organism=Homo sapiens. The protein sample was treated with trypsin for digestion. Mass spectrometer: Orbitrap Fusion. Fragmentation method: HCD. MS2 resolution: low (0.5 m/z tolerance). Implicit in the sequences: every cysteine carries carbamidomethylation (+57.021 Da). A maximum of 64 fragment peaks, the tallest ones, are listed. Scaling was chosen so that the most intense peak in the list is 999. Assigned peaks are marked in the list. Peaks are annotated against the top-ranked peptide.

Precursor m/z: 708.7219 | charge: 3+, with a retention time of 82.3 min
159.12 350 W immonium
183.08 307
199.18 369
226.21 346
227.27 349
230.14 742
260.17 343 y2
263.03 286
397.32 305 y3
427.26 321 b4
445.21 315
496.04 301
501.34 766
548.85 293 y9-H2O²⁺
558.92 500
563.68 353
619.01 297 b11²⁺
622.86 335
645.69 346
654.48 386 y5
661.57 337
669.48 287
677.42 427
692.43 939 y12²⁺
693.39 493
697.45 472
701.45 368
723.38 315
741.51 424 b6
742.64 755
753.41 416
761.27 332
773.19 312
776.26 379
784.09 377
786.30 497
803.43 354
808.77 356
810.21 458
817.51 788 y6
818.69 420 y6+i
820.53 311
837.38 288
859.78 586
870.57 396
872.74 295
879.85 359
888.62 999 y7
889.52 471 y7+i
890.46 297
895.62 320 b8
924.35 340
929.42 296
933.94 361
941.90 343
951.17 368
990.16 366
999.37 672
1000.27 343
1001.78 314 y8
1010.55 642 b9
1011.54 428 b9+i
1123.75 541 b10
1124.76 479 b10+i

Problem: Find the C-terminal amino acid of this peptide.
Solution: K (lysine).

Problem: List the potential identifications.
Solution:
1. [Gln->pyro-Glu]-QTITKWPGDILAYKEHLK [0.99]

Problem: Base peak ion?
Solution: The peak at m/z 888.62 is y7: the last 7 residues (AYKEHLK), charge 1+.